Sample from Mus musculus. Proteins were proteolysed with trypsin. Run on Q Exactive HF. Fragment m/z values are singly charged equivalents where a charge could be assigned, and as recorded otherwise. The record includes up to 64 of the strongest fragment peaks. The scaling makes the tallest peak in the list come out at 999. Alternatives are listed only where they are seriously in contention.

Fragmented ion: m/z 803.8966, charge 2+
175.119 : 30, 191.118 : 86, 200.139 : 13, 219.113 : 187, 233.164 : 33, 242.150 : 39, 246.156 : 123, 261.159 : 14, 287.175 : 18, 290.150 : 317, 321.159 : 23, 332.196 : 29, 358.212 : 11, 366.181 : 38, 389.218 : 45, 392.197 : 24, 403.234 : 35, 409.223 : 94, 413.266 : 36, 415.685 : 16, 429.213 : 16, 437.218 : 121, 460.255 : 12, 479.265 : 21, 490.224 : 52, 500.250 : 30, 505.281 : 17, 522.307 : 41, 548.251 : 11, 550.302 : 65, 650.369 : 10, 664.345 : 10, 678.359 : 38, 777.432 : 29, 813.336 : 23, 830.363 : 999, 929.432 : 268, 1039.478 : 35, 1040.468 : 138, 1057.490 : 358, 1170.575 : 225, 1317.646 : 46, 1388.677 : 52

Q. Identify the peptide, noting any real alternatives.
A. AFAFIQVPQDEDAR [99%]

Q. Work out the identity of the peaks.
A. {"175.119": "y1", "191.118": "a2", "219.113": "b2", "233.164": "int(FI-CO)", "242.150": "int(IQ)", "246.156": "y2", "261.159": "int(FI)", "290.150": "b3", "332.196": "int(AFI)", "366.181": "int(FAF)", "389.218": "int(FIQ)", "409.223": "a4", "415.685": "y7 2+", "437.218": "b4", "460.255": "int(AFIQ)", "479.265": "int(FAFI)", "490.224": "y4", "522.307": "a5", "550.302": "b5", "650.369": "a6", "678.359": "b6", "777.432": "b7", "813.336": "y7-NH3", "830.363": "y7", "929.432": "y8", "1039.478": "y9-H2O", "1040.468": "y9-NH3", "1057.490": "y9", "1170.575": "y10", "1317.646": "y11", "1388.677": "y12"}

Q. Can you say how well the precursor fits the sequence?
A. The m/z should be 803.8966 in theory, so the error is 0.0 ppm.